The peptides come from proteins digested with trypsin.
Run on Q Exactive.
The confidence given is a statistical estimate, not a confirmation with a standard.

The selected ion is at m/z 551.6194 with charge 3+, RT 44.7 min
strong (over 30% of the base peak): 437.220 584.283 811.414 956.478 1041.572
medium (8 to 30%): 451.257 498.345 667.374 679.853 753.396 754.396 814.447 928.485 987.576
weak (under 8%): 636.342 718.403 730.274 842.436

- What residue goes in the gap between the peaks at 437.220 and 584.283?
  The step is 147.063; phenylalanine (F) has residue mass 147.068 and matches it.

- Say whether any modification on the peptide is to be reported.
  The answer is no.

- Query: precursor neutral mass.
  Applying (m/z − 1.00728) × 3 yields 1651.836 Da.

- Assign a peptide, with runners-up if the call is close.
  FFRPFFGGIFFDR [near certain]

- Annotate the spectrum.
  {"437.220": "y3", "584.283": "y4", "679.853": "y11++", "753.396": "y12++", "754.396": "y6", "811.414": "y7", "814.447": "a6", "842.436": "b6", "928.485": "a8", "956.478": "b8"}